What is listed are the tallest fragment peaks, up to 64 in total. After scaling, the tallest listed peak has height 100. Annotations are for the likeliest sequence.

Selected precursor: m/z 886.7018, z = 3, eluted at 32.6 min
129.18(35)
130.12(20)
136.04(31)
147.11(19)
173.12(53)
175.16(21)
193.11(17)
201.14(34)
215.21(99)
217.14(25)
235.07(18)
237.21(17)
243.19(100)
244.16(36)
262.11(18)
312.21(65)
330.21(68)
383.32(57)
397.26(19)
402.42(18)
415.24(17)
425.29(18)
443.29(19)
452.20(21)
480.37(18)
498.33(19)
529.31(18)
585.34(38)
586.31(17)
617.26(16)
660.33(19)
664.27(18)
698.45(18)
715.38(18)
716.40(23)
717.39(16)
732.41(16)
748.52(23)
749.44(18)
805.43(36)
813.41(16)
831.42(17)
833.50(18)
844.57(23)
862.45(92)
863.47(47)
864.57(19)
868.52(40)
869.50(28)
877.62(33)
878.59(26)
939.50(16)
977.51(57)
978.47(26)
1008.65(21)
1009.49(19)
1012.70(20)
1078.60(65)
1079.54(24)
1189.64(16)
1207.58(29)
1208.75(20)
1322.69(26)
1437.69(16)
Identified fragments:
243.19	b2
215.21	a2
862.45	y8
330.21	b3
312.21	b3-H2O
1078.60	y10
383.32	y3
977.51	y9
863.47	y8 M+1
585.34	y5
805.43	y7
129.18	y1-H2O
136.04	imm(Y)
1207.58	y11
1322.69	y12
978.47	y9 M+1
1079.54	y10 M+1
748.52	y6
1008.65	y18(2+)
443.29	b4
498.33	y4
147.11	y1
425.29	b4-H2O
586.31	y5 M+1
1189.64	y11-H2O
1437.69	y13
Possible sequences:
1) LESIEASM[Oxidation]NETDDETDGGYSDHVK (near certain)
PTMs: oxidation on M8
Monoisotopic mass: 2657.0923 Da
Share of listed intensity explained: 56%
Protein: Uncharacterized protein (A0A913XQA7)
Protein positions: 1985-2008
Precursor neutral mass: 2657.084 Da

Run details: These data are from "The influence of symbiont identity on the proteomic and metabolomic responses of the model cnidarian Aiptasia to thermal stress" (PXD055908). The biological source of the sample is Exaiptasia diaphana. Conditions of this sample: material: host tissue fraction (symbionts removed). Proteins were proteolysed with trypsin. Setup: Orbitrap Fusion Lumos, HCD. Fragments were measured at unit resolution, so match them within 0.5 m/z.